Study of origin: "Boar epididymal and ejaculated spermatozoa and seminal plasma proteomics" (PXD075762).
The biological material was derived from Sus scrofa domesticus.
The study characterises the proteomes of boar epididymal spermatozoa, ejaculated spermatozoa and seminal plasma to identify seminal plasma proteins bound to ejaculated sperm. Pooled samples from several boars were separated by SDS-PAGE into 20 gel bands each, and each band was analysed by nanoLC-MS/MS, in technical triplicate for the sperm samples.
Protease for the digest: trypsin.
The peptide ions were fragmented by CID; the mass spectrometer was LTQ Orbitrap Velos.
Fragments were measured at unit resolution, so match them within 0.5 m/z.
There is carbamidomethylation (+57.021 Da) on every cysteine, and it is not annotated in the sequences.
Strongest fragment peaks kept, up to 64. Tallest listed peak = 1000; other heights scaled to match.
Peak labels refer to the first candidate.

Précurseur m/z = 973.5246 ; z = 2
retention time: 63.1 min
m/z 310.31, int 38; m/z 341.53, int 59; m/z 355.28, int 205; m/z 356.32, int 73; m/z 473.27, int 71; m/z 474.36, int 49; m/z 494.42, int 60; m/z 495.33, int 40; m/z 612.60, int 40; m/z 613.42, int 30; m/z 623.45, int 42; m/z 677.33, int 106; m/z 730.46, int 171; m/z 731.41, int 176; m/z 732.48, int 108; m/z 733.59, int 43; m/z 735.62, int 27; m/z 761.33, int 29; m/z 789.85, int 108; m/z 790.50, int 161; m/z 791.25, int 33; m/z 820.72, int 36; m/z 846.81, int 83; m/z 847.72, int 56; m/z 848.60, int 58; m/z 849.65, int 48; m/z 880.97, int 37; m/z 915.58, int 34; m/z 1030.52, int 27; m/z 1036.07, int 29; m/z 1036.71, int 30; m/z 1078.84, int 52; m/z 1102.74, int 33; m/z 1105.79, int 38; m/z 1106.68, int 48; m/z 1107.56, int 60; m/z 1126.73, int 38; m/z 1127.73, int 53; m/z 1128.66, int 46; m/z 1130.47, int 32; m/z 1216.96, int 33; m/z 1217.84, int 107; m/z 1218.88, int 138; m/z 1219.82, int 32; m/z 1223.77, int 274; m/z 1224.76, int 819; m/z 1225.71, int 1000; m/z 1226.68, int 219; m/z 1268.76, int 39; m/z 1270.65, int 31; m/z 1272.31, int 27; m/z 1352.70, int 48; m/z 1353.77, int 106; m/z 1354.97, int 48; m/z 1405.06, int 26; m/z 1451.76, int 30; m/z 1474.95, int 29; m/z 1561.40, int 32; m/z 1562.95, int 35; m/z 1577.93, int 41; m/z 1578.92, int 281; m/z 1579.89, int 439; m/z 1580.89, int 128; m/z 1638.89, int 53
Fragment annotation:
| m/z | ion |
|---|---|
| 310.31 | y2 |
| 473.27 | y3 |
| 730.46 | y5 |
| 1126.73 | y9 |
| 1223.77 | y10 |
| 612.60 | y10(2+) |
| 1577.93 | y13 |
| 789.85 | y13(2+) |
| 820.72 | b8 |
| 1216.96 | b12 |
ID: LAALPEKPPAIDWAYYK (highly likely)
Modified residues: none; Monoisotopic mass: 1945.0349 Da; Precursor error: -0.1 ppm; Share of listed intensity explained: 13%; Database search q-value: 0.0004; Stretches of unproven order: L1-L4, P5-K7, P9-D12, W13-A14, Y16-K17